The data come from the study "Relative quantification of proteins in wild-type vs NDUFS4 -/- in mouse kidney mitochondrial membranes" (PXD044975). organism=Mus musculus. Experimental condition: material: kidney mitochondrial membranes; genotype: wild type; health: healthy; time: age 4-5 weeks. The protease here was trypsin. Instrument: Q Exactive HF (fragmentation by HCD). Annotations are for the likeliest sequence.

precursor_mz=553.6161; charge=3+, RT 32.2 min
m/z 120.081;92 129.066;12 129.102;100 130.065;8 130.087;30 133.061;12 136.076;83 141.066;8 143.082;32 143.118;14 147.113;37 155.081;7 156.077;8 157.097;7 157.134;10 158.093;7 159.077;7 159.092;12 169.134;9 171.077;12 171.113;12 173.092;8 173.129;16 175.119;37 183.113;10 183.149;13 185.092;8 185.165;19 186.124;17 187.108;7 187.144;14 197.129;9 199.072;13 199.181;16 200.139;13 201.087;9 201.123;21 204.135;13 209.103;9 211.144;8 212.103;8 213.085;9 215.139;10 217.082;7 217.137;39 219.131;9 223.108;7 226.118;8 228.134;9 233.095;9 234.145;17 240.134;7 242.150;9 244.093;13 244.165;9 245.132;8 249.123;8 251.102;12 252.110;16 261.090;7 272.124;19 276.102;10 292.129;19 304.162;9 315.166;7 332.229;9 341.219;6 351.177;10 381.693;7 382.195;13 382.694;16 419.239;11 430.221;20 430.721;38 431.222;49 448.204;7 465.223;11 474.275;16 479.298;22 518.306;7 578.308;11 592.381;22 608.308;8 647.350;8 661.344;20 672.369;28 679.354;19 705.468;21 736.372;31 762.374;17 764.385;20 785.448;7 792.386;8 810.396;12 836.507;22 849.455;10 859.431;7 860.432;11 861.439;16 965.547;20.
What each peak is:
  129.102 y_1-H2O
  147.113 y_1
  736.372 y_7
  130.087 y_1-NH3
  672.369 y_7-CH4SO
  661.344 b_7-H2O
  764.385 y_14-NH3^2
  679.354 b_7
  234.145 y_2
  252.110 b_3
  810.396 b_8
  578.308 b_6
  465.223 b_5
  351.177 b_4
  849.455 y_8
  608.308 y_5
  792.386 b_8-H2O
Candidate: GGHVNLTMLGAM(ox)QVSK, confident, 98%
Mods: oxidation on M12
Molecular formula: C69H119N21O22S2
Precursor error: -0.9 ppm
Intensity explained: 24%
Cleavages seen: 10 of 15
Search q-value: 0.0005
Protein's organism: Mus musculus
Measured neutral mass: 1657.826 Da
Order not shown by the fragments: G1-H3, G10-A11, M12-V14